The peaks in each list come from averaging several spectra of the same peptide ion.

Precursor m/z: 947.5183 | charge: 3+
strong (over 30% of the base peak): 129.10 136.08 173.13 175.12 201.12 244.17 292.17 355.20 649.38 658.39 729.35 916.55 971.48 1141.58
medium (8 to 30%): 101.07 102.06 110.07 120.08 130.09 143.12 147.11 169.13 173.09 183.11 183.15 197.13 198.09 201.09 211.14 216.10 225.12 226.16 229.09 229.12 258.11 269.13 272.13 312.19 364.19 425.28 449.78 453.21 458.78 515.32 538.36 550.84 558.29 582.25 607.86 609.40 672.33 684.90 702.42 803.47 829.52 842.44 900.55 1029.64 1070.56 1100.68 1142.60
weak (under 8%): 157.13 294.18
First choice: TVYKPITLLANTAAEIAVELGNGQEPK
Certainty: very high, 99%
PTMs: none
Monoisotopic mass: 2839.5331 Da
Share of listed intensity explained: 84%
Bond coverage: 18 of 26
Protein match: D-xylose-binding periplasmic protein (xylF, P37387)
Location: 262-288
Species: Escherichia coli
Stretches of unproven order: T1-V2, K4-I6, A13-I16, G23-E25
Peak assignments:
147.11: y1 +K
244.17: y2 +P
558.29: y5 +GQE
672.33: y6 +N
729.35: y7 +G
842.44: y8 +L
971.48: y9 +E
1070.56: y10 +V
1141.58: y11 +A
201.12: b2 +TV
364.19: b3 +Y
702.42: b6 +KPI
803.47: b7 +T
916.55: b8 +L
458.78: b8 2+
1029.64: b9 +L
515.32: b9 2+
1100.68: b10 +A
550.84: b10 2+
607.86: b11 2+ +N
658.39: b12 2+ +T
129.10: y1-H2O
130.09: y1-NH3
226.16: y2-H2O
355.20: y3-H2O
183.11: b2-H2O
449.78: b8-H2O 2+
649.38: b12-H2O 2+
684.90: b13-H2O 2+
173.13: a2
173.09: int TA
183.15: int PI-CO
198.09: int NT-H2O
201.09: int AE
211.14: int PI
216.10: int NT
229.09: int GNG
229.12: int VE
258.11: int QE
272.13: int AAE
292.17: int YK
294.18: int PIT-H2O
312.19: int PIT
425.28: int PITL
538.36: int PITLL
609.40: int PITLLA
101.07: Q immonium
102.06: E immonium
136.08: Y immonium
1142.60: y11 iso1

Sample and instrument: organism=Escherichia coli. Fragmented by HCD.